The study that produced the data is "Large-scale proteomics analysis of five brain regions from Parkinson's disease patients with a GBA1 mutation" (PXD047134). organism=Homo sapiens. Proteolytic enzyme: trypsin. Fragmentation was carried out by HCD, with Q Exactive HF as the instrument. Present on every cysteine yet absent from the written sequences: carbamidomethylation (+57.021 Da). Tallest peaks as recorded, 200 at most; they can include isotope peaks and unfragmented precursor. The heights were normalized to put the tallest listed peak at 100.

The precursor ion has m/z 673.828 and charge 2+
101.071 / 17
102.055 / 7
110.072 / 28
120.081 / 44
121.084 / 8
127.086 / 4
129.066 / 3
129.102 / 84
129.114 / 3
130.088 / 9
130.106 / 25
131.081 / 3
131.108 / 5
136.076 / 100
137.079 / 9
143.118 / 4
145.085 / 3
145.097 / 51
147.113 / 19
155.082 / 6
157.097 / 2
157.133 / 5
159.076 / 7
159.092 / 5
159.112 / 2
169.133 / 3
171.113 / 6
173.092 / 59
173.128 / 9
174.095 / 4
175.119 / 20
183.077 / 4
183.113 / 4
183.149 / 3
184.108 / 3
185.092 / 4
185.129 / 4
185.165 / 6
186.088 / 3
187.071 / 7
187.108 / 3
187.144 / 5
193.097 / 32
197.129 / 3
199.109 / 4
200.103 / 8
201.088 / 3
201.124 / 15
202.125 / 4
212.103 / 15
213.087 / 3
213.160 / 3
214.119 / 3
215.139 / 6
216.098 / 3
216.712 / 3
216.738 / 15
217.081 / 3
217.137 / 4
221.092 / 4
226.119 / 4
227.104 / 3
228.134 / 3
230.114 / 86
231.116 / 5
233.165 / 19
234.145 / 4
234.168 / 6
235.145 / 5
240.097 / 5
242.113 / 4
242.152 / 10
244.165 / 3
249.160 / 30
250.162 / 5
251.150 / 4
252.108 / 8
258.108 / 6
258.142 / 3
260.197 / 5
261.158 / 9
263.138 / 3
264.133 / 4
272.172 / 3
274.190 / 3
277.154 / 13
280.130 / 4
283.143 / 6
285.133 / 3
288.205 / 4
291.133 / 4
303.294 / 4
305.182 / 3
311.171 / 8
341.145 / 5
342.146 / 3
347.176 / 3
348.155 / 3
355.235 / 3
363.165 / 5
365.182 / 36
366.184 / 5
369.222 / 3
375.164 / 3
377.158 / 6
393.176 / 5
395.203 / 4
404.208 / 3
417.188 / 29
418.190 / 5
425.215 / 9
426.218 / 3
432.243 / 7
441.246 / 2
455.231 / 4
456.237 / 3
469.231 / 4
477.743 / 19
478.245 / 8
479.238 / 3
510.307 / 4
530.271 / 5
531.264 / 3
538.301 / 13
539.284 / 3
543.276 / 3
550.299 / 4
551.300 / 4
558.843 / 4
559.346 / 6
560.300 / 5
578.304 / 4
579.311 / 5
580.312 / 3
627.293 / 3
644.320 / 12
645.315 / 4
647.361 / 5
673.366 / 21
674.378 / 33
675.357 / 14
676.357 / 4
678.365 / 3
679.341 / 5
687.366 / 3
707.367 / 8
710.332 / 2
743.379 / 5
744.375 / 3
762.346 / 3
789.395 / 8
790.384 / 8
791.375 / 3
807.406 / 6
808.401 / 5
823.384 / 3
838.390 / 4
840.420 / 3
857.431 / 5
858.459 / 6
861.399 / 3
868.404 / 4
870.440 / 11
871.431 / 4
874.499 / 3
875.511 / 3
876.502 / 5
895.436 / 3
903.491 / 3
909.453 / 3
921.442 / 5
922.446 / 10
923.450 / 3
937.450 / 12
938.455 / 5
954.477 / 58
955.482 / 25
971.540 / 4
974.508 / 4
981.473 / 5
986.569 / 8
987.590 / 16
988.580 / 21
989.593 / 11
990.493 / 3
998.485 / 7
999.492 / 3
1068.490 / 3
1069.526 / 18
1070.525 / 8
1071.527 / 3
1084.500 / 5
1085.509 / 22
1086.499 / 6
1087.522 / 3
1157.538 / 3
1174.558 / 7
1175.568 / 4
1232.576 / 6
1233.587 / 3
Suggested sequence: TAGYPNVNIHNF
Estimated probability: 0.99
Elemental formula: C61H87N17O18
Bond coverage: 9 of 11
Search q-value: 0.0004
Protein match: Spectrin beta chain, non-erythrocytic 1 (SPTBN1, Q01082)
Species: Homo sapiens
Observed mass: 1345.641 Da
Specificity: one end was not made by the enzyme
What each peak is: 101.071 int(AG-CO) | 110.072 immonium H | 120.081 immonium F | 121.084 immonium F M+1 | 129.066 int(AG) | 136.076 immonium Y | 137.079 immonium Y M+1 | 145.097 a2 | 155.082 b2-H2O | 173.092 b2 | 174.095 b2 M+1 | 193.097 int(GY-CO) | 212.103 b3-H2O | 214.119 int(NV) | 221.092 int(GY) | 228.134 int(NI) | 230.114 b3 | 231.116 b3 M+1 | 251.150 int(IH) | 252.108 int(HN) | 280.130 y2 | 311.171 int(PNV) | 365.182 a4 | 366.184 a4 M+1 | 375.164 b4-H2O | 393.176 b4 | 417.188 y3 | 418.190 y3 M+1 | 425.215 int(PNVN) | 426.218 int(PNVN) M+1 | 441.246 int(NVNI) | 469.231 y8-NH3^2+ | 477.743 y8^2+ | 478.245 y8^2+ M+1 | 479.238 int(NIHN) | 530.271 y4 | 538.301 int(PNVNI) | 627.293 y5-NH3 | 644.320 y5 | 675.357 int(PNVNIH) | 676.357 int(PNVNIH) M+1 | 743.379 y6 | 857.431 y7 | 937.450 y8-NH3 | 938.455 y8-NH3 M+1 | 954.477 y8 | 955.482 y8 M+1 | 1157.538 y10-NH3 | 1174.558 y10 | 1175.568 y10 M+1